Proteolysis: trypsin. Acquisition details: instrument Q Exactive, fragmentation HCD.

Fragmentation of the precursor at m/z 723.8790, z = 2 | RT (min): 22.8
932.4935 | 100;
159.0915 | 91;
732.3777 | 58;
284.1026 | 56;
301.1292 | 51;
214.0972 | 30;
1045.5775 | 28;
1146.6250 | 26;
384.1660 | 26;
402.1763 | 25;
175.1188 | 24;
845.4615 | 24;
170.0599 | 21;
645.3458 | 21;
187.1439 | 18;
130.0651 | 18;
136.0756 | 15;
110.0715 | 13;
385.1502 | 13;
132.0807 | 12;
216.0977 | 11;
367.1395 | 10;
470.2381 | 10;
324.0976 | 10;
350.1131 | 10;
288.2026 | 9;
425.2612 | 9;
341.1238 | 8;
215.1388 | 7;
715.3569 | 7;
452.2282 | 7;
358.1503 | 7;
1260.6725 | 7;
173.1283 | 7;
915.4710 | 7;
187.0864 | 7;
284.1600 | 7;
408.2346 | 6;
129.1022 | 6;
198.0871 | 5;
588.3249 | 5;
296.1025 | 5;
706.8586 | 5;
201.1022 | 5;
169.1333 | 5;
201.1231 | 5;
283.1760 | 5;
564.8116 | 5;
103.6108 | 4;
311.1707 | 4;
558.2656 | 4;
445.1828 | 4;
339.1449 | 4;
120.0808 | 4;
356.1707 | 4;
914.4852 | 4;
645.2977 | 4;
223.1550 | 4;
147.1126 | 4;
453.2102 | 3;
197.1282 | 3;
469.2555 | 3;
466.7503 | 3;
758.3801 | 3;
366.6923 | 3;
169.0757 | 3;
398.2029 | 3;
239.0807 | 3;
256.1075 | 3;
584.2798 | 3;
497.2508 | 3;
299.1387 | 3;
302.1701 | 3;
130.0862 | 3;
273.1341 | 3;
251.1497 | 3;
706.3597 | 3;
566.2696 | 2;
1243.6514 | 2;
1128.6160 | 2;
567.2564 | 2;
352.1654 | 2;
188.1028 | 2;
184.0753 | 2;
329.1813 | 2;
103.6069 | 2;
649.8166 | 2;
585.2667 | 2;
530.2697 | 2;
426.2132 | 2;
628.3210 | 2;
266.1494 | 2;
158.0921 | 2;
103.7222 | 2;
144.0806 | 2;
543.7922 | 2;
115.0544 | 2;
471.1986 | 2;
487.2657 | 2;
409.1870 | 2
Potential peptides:
#1 WNTISISGYHIR | firm, 99%
Chemical formula: C66H99N19O18
Calculated monoisotopic mass: 1445.7415 Da
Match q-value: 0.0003
Order not fixed by the main ion series: none
Ions assigned: y8 = 932.4935 | imm W = 159.0915 | y6 = 732.3777 | b2-NH3 = 284.1026 | b2 = 301.1292 | y9 = 1045.5775 | y10 = 1146.6250 | b3-H2O = 384.1660 | b3 = 402.1763 | y1 = 175.1188 | y7 = 845.4615 | y5 = 645.3458 | internal TI-CO = 187.1439 | imm Y = 136.0756 | imm H = 110.0715 | b3-NH3 = 385.1502 | internal NT = 216.0977 | y2 = 288.2026 | y3 = 425.2612 | internal TI = 215.1388 | p-NH3 2+ = 715.3569 | internal GYH = 358.1503 | y11 = 1260.6725 | internal IS-CO = 173.1283 | y8-NH3 = 915.4710 | internal TIS-H2O = 284.1600 | y3-NH3 = 408.2346 | internal NT-H2O = 198.0871 | y4 = 588.3249 | internal IS = 201.1231 | y10-H2O 2+ = 564.8116 | internal NTI-H2O = 311.1707 | internal SGYH = 445.1828 | y8-H2O = 914.4852 | internal HI-CO = 223.1550 | internal TI-H2O = 197.1282 | y8 2+ = 466.7503 | y6 2+ = 366.6923 | b5-H2O = 584.2798 | b4-H2O = 497.2508 | internal TIS = 302.1701 | a2 = 273.1341 | internal HI = 251.1497 | y11-NH3 = 1243.6514 | y10-H2O = 1128.6160 | internal NT-CO = 188.1028 | internal NTI = 329.1813 | b5-NH3 = 585.2667 | y5-NH3 = 628.3210 | y1-NH3 = 158.0921